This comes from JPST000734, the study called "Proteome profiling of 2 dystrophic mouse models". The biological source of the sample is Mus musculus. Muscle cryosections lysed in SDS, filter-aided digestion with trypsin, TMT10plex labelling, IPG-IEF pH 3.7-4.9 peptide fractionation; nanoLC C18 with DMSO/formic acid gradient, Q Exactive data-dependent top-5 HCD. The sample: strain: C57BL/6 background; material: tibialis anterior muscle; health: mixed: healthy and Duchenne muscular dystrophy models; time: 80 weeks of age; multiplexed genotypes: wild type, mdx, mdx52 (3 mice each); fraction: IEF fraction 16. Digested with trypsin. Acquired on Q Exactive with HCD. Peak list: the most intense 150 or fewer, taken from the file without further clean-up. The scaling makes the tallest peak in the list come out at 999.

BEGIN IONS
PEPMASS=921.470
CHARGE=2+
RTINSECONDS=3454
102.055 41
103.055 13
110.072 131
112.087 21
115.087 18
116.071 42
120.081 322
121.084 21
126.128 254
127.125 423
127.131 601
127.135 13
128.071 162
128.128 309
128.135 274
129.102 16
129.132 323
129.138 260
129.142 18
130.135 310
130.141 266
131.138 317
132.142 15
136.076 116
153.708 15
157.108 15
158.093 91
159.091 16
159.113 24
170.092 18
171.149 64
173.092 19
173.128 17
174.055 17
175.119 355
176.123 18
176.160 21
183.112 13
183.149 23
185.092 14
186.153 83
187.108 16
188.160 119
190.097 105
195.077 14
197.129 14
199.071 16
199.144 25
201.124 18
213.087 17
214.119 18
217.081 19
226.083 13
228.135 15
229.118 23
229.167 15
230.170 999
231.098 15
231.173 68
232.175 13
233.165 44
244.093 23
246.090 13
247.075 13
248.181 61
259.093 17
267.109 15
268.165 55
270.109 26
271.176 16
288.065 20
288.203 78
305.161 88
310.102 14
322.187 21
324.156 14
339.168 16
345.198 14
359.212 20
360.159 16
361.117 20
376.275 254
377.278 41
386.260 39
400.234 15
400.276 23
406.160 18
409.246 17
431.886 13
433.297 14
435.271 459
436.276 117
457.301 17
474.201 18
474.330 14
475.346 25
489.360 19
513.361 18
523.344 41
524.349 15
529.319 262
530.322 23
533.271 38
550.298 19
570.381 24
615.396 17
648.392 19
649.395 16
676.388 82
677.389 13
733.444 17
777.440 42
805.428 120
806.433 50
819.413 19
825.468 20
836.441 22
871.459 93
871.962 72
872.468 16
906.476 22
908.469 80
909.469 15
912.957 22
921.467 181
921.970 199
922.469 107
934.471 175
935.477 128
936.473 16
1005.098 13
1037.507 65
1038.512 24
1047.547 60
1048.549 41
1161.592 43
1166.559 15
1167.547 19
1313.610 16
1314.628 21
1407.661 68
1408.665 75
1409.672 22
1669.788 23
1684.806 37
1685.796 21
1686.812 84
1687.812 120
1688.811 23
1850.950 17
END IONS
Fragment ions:
230.170: tag ion
127.131: reporter
435.271: y3
127.125: reporter
175.119: y1
129.132: reporter
120.081: F immonium
131.138: reporter
130.135: reporter
128.128: reporter
128.135: reporter
130.141: reporter
529.319: b2
129.138: reporter
126.128: reporter
921.970: parent²⁺+i
921.467: parent²⁺
934.471: b5
935.477: b5+i
805.428: b4
436.276: y3+i
922.469: parent²⁺+2i
158.093: y1-NH3
305.161: y2-NH3
676.388: b3
908.469: y7
1408.665: b9+i
231.173: tag ion+i
1407.661: b9
1037.507: y8
1047.547: b6
806.433: b4+i
1161.592: b7
1048.549: b6+i
102.055: E immonium
533.271: y4-NH3
1038.512: y8+i
530.322: b2+i
906.476: a5
1409.672: b9+2i
912.957: parent-NH3²⁺
121.084: F immonium+i
322.187: y2
112.087: R-NH3 immonium
361.117: internal NMD
550.298: y4
648.392: a3
406.160: internal FEE
129.142: reporter
176.123: y1+i
474.201: internal LNMD
1313.610: y10
360.159: internal MDL
936.473: b5+2i
649.395: a3+i
1166.559: y9
157.108: y1-H2O
909.469: y7+i
132.142: reporter+i
232.175: tag ion+2i
677.389: b3+i
127.135: reporter
Call: [TMT6plex]-AK[Succinyl]FEELNMDLFR 90%
Molecular formula: C80[13C]4H129N18[15N]O25S
Calculated mass: 1840.9232 Da
Intensity explained: 73%
Backbone bonds with an ion: 10 of 11
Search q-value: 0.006
Organism: Mus musculus
Measured neutral mass: 1840.925 Da